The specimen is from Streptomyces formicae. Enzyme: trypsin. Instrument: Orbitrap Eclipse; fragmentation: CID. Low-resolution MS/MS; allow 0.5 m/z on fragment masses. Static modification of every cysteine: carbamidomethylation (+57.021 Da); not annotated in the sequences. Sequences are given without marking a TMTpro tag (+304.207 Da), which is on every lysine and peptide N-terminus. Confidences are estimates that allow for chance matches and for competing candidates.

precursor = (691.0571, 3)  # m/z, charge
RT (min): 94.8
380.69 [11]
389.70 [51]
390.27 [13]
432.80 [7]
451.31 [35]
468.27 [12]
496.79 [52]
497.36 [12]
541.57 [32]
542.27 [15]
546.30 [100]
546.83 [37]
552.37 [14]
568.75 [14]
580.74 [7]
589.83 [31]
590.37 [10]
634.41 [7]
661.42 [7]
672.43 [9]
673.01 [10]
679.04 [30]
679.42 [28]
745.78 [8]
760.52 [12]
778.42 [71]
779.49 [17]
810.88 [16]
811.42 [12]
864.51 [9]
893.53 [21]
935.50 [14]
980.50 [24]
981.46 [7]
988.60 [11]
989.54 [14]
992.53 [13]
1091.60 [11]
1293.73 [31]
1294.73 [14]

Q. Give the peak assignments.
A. 451.31 (y1 +K), 552.37 (y2 +T), 778.42 (y4 +PE), 389.70 (y4^2+), 893.53 (y5 +D), 980.50 (y6 +S), 568.75 (y8^2+ +GV), 864.51 (b5), 432.80 (b5^2+), 935.50 (b6 +A), 468.27 (b6^2+), 992.53 (b7 +G), 496.79 (b7^2+), 1091.60 (b8 +V), 546.30 (b8^2+), 589.83 (b9^2+ +S), 1293.73 (b10 +D), 811.42 (b13^2+ +PET), 580.74 (b9-H2O^2+), 760.52 (b12^2+ or y4-H2O), 779.49 (y4 iso1), 981.46 (y6 iso1), 1294.73 (b10 iso1)

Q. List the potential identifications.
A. FLDALAGVSDPETK [high, 99%]

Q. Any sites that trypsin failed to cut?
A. No.

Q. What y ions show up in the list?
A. y1, y2, y4, y5, y6 and y8.

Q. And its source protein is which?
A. GMP synthase [glutamine-hydrolyzing] (guaA, A0A291QE45), residues 291 to 304.